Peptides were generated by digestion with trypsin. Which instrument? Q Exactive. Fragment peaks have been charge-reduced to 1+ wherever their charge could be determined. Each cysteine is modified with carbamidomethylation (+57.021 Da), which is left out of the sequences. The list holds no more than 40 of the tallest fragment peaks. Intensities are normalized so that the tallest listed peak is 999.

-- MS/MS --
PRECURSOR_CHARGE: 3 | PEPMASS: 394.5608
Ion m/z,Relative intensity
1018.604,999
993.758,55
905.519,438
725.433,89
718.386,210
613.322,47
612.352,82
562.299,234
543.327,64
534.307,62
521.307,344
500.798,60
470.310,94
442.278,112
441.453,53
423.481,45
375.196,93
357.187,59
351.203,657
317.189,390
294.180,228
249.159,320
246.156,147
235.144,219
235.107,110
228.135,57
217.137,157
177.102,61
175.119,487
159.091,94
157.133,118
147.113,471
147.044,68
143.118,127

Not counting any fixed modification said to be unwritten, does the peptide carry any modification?
Negative.

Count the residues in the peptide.
The peptide is 10 residues long.

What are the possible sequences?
{"YIREVGLGFK": "99%"}

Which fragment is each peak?
y1 147.113 | y2 294.180 | y3 351.203 | y5 521.307 | y8 905.519 | y9 1018.604 | b4 562.299 | b6 718.386 | y9-H2O²⁺ 500.798 | a2 249.159 | internal-GLG 228.135